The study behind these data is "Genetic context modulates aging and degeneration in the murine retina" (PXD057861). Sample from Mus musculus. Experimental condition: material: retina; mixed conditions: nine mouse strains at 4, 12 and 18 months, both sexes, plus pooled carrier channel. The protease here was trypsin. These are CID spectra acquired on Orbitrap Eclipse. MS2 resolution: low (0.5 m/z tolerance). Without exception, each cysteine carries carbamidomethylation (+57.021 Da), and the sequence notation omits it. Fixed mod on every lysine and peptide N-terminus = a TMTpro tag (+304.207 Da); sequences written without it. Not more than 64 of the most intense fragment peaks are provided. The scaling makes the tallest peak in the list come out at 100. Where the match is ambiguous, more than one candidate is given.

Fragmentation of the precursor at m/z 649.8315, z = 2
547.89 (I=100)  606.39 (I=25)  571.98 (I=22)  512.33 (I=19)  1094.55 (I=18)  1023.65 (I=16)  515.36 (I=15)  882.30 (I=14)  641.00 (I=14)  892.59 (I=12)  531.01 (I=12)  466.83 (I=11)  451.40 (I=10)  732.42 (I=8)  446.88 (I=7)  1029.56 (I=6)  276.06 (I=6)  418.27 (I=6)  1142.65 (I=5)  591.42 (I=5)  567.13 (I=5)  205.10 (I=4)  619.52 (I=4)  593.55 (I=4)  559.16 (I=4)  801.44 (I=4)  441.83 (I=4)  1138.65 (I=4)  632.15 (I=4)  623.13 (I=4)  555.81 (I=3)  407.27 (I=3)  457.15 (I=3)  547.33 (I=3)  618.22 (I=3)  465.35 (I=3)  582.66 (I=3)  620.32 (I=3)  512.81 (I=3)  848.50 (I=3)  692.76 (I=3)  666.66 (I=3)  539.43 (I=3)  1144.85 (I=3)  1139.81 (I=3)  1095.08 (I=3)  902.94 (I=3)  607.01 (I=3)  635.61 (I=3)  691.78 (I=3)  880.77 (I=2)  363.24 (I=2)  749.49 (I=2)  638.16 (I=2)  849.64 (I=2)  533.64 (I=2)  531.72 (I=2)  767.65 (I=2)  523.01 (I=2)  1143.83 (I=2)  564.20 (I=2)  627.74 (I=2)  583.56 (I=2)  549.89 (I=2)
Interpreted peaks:
ion	m/z
b7	1094.55
b6	1023.65
b2-NH3	515.36
parent-H2O^2+	641.00
b5	892.59
b4	732.42
y2	276.06
b1	418.27
a3	591.42
y4	567.13
y1	205.10
b3	619.52
y3	407.27
Ranked matches:
  LNSLCMAW, 99%
Mods: only the fixed ones
Formula: C51[13C]7H92N12[15N]2O15S2
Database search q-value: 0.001
Observed mass: 1297.648 Da